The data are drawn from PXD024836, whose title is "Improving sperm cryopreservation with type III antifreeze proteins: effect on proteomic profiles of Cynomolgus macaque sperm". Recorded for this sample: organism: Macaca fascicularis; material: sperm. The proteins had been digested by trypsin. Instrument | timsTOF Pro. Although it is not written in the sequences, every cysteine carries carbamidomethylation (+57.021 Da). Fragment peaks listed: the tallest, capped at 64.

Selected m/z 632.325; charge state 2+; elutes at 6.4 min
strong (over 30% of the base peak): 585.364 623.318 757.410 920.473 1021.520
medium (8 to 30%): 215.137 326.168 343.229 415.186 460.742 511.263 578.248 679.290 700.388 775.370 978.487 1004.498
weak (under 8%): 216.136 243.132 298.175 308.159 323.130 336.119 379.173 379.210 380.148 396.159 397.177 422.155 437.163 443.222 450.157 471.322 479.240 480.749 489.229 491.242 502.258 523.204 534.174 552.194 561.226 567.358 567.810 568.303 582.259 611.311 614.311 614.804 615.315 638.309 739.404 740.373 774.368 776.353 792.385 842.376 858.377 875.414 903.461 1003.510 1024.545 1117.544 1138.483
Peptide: EITYGN(+0.98)NKPVK (secure)
Modifications: deamidation on N6; Formula: C56H90N14O19; Calculated mass: 1262.6507 Da; Intensity explained: 73%; Observed mass: 1262.635 Da; Order not shown by the fragments: P9-V10
Ion assignments: [(757.410, "y7"), (1021.520, "y9"), (920.473, "y8"), (623.318, "precursor-H2O^2+"), (585.364, "y5"), (511.263, "y9^2+"), (326.168, "b3-H2O"), (679.290, "b6"), (460.742, "y8^2+"), (343.229, "y3"), (700.388, "y6"), (215.137, "a2"), (1004.498, "y9-NH3"), (415.186, "internal GN(+0.98)NK"), (243.132, "b2"), (502.258, "y9-H2O^2+"), (1003.510, "y9-H2O"), (471.322, "y4"), (437.163, "internal TYGN(+0.98)"), (450.157, "internal YGN(+0.98)N"), (489.229, "b4-H2O"), (379.210, "y7^2+"), (1117.544, "b10"), (567.810, "y10^2+")]